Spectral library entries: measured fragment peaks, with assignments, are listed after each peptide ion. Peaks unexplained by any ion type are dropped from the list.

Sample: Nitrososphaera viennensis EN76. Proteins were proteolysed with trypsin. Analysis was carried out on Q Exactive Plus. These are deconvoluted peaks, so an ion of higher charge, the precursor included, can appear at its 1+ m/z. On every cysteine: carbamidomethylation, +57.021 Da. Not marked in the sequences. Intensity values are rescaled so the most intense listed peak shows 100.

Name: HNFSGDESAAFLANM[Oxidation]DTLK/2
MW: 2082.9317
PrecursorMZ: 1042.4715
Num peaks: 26
147.113 6 y1+
234.124 4 int. NF-CO
235.082 12 b2-NH3+
252.109 100 b2+
260.197 4 y2+
262.119 4 int. NF
361.244 6 y3+
381.168 17 b3-H2O+
399.178 17 b3+
486.209 3 b4+
641.229 2 b6-NH3+
658.258 9 b6+
737.347 10 y6+
744.386 9 y7-CH4SO+
787.304 4 b7+
808.386 5 y7+
921.462 3 y8+
945.376 4 b9+
1016.403 10 b10+
1068.533 9 y9+
1139.582 5 y10+
1163.486 5 b11+
1276.558 9 b12+
1297.661 5 y12+
1347.619 3 b13+
1768.832 9 y17-CH4SO+
Confidence in the match: 0.99

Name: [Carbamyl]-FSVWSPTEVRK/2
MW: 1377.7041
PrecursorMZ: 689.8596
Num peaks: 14
120.081 31 imm(F)
129.102 37 y1-H2O+
147.112 6 y1+
159.092 32 imm(W)
163.087 25 a1+
191.082 30 b1+
260.102 52 b2-H2O+
278.113 52 b2+
359.172 72 b3-H2O+
377.181 14 b3+
402.284 8 y3+
729.424 74 y6+
816.459 88 y7+
1002.536 100 y8+
Confidence in the match: 0.85